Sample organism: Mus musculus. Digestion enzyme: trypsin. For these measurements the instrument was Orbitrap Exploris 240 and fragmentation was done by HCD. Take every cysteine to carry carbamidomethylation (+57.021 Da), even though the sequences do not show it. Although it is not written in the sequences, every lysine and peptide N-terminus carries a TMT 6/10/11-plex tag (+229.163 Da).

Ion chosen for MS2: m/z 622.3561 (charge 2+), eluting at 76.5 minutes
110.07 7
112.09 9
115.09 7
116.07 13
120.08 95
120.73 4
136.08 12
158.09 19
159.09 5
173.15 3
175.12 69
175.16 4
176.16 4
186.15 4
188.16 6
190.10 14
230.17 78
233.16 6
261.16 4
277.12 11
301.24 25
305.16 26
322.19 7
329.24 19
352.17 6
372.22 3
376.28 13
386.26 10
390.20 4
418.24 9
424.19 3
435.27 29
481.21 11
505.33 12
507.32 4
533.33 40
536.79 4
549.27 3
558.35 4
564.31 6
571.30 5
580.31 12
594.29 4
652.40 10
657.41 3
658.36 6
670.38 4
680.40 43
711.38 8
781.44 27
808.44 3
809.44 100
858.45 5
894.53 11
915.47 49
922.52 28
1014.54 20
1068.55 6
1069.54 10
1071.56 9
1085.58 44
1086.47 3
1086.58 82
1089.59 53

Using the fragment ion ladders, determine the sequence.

From precursor m/z 622.3561 and charge 2+, the neutral mass comes to 1242.698 Da.

y ions: C-terminus first, starting mass water plus a proton (19.018):
y1 175.12: +156.10 = R
y2 322.19: +147.07 = F
y3 435.27: +113.08 = L/I
y4 564.31: +129.04 = E
y5 711.38: +147.07 = F
y6 858.45: +147.07 = F
y7 915.47: +57.02 = G
Taking the last y ion from MH+ leaves 328.23 = V with the terminal +229.16

Reading from the N-terminal end, the b series starts at a proton (1.007):
b1 329.24: +328.23 = V with the terminal +229.16
b2 386.26: +57.02 = G
b3 533.33: +147.07 = F
b4 680.40: +147.07 = F
b5 809.44: +129.04 = E
b6 922.52: +113.08 = L/I
Delta mass, final b ion to full peptide (MH+ minus water): 303.17 = maybe F + R; order not shown

With a calculated mass of 1242.696 Da, VGFFELFR is the matched peptide. The masses do not tell L from I, so that choice is not read from the ladders.

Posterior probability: 99%
Marked peaks: y(1) = 175.12; y(2) = 322.19; y(3) = 435.27; y(4) = 564.31; y(5) = 711.38; y(6) = 858.45; y(7) = 915.47; b(1) = 329.24; b(2) = 386.26; b(3) = 533.33; b(4) = 680.40; b(5) = 809.44; b(6) = 922.52; y(1)-NH3 = 158.09; y(2)-NH3 = 305.16; y(3)-NH3 = 418.24; a(1) = 301.24; a(3) = 505.33; a(4) = 652.40; a(5) = 781.44; a(6) = 894.53; internal-LF-CO = 233.16; internal-LF = 261.16; internal-FE = 277.12; internal-GFF = 352.17; internal-FEL = 390.20; internal-FFE = 424.19; internal-GFFE = 481.21; imm R-NH3 = 112.09; imm F = 120.08; tag ion = 230.17